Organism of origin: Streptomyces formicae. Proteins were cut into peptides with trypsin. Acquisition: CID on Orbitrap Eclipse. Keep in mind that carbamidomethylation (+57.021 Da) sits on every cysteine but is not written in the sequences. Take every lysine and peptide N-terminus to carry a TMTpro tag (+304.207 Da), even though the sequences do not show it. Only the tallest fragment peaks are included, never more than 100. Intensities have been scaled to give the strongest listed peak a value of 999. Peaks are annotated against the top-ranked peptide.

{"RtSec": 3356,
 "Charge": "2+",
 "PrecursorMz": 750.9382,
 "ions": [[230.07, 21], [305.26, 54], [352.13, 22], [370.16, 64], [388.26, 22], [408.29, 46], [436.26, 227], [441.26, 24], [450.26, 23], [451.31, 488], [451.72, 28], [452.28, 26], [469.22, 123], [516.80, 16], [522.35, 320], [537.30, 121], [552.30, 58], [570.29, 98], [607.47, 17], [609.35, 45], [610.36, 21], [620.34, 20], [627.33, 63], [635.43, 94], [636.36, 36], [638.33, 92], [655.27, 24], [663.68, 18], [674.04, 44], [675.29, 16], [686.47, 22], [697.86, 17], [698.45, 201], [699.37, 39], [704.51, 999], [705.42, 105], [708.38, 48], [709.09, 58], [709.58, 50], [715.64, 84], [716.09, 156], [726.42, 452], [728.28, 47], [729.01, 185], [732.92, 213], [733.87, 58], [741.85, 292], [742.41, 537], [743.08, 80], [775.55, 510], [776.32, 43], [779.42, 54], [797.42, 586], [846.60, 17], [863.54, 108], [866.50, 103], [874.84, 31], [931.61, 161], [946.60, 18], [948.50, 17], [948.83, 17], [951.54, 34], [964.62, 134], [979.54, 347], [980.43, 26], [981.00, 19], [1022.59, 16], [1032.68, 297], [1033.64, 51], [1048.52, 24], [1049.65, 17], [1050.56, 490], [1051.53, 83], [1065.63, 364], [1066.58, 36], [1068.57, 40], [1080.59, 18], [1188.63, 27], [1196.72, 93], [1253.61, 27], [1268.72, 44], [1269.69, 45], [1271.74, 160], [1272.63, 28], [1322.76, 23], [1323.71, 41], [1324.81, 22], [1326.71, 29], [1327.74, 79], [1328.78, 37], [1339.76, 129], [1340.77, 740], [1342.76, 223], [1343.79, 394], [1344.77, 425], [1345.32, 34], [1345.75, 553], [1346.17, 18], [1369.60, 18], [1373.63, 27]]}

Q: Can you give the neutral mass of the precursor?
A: 1499.862 Da [(m/z − 1.00728) × 2].

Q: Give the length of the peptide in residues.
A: It has 8 residues.

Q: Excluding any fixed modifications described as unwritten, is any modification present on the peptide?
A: No, none.

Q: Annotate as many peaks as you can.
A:
451.31: y1 +K
522.35: y2 +A
635.43: y3 +L
863.54: y5 +NN
1065.63: y7 +TT
436.26: b1 +M
537.30: b2 +T
638.33: b3 +T
979.54: b6 +NNL
1050.56: b7 +A
946.60: y6-H2O
620.34: b3-H2O
610.36: a3
742.41: prec-NH3(2+)

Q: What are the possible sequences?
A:
- MTTNNLAK (99%)

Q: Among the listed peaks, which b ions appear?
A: b1, b2, b3, b6 and b7.